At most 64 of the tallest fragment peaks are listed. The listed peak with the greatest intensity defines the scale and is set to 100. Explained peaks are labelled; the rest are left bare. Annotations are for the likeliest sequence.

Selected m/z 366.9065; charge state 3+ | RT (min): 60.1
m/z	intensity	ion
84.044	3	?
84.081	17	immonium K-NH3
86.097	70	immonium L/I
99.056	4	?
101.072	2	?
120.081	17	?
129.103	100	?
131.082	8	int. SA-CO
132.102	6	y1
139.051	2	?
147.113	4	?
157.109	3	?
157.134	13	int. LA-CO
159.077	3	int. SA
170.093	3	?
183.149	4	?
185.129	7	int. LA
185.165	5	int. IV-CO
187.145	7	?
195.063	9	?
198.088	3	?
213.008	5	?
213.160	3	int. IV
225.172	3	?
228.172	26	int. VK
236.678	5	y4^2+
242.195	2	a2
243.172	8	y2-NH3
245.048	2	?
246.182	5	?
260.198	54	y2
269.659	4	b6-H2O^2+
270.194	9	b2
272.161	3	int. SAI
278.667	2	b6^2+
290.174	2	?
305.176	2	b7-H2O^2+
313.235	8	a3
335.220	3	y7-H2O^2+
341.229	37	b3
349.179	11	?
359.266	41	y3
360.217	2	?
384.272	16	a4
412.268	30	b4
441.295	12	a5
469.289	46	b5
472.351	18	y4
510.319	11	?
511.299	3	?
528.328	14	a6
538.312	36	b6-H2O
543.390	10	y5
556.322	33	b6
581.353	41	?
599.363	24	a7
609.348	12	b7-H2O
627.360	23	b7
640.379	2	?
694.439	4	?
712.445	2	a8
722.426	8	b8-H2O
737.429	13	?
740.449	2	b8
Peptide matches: {"RLAAGSAIVKL": "almost certain, 99%"}
Formula: C49H91N15O13; Calculated monoisotopic mass: 1097.6921 Da; Matched intensity: 70%; Bond coverage: 9 of 10

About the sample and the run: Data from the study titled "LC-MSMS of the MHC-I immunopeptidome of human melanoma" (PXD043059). Species: Homo sapiens. Conditions of this sample: extract: MHC class I immunoprecipitated peptides. Keep in mind that nobody digested this sample with a protease before measuring it. MS/MS acquired on orbitrap.